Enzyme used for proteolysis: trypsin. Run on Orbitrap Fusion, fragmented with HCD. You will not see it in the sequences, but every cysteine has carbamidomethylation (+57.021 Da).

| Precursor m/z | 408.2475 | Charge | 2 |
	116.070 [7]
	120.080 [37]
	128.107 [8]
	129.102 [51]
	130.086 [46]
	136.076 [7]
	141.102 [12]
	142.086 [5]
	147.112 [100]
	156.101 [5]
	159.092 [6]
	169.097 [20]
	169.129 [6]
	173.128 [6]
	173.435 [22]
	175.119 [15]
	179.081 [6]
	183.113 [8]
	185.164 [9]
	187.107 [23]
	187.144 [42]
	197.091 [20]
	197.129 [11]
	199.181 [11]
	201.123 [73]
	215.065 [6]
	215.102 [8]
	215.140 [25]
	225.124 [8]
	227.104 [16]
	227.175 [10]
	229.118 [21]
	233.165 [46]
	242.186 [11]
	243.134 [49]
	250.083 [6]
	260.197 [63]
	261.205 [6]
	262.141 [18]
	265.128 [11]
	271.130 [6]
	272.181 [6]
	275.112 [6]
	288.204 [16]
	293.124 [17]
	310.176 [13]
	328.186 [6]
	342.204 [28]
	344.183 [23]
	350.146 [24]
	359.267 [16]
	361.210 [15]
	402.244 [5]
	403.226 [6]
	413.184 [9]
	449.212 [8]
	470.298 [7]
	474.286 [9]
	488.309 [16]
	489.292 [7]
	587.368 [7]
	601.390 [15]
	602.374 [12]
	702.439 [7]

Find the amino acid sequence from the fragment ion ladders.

Converting the precursor at m/z 408.2475 (2+) to neutral mass gives 814.480 Da.

In the y series, reading runs from the C-terminus and begins at water plus a proton (19.018):
y1 147.112: +128.094 = K
y2 260.197: +113.085 = L/I
y3 359.267: +99.070 = V
y4 488.309: +129.042 = E
y5 601.390: +113.081 = L/I
y6 702.439: +101.049 = T
Gap from the last y ion to MH+: 113.05 = A with the terminal +42.01

The b-ion series, read from the N-terminus, with a start of 1.007 (one proton):
b2 215.102: +214.095 = perhaps D + V (order unknown)
b3 328.186: +113.084 = L/I

The match is (+42.01)-ATLEVLK (calculated mass 814.480 Da). These steps cannot tell L from I.

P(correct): 85%
Peak identities:
147.112 y1
260.197 y2
129.102 y1-18
130.086 y1-17
342.204 internal-LEV
344.183 internal-TLE
187.107 a2
197.091 b2-18
359.267 y3
488.309 y4
601.390 y5
310.176 b3-18
242.186 y2-18
215.102 b2
702.439 y6
470.298 y4-18
328.186 b3